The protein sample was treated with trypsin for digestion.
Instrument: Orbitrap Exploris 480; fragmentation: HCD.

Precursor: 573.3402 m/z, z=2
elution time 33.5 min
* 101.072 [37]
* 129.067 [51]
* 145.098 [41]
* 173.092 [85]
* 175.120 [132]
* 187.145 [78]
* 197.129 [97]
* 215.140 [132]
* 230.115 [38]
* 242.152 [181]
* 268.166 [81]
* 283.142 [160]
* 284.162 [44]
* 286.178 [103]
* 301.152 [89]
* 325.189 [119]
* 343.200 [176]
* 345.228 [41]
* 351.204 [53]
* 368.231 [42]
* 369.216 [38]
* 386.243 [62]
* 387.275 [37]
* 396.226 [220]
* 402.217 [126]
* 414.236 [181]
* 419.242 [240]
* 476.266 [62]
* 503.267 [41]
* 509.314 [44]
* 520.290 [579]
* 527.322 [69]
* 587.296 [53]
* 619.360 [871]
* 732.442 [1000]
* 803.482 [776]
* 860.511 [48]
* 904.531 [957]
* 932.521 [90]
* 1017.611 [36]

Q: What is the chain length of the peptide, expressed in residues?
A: 11 residues long.

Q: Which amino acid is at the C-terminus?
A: Arginine (R).

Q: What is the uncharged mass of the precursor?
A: Applying (m/z − 1.00728) × 2 yields 1144.666 Da.

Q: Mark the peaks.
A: 732.442 [y6]; 904.531 [y8]; 619.360 [y5]; 803.482 [y7]; 520.290 [y4]; 419.242 [y3]; 396.226 [b5-H2O]; 414.236 [b5]; 242.152 [b3]; 343.200 [b4]; 215.140 [internal IT]; 175.120 [y1]; 402.217 [y3-NH3]; 325.189 [b4-H2O]; 286.178 [internal AIT]; 197.129 [internal IT-H2O]; 173.092 [internal TA]; 268.166 [internal AIT-H2O]; 187.145 [internal IT-CO]; 527.322 [b6]; 386.243 [a5]; 129.067 [b2]; 509.314 [y9(2+)]; 503.267 [y4-NH3]; 145.098 [internal TA-CO]; 101.072 [a2]; 1017.611 [y9]

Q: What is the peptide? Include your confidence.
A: GAITALVTPFR
Confidence: 0.99

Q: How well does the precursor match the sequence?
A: m/z (calc) = 573.3375; error = +4.7 ppm.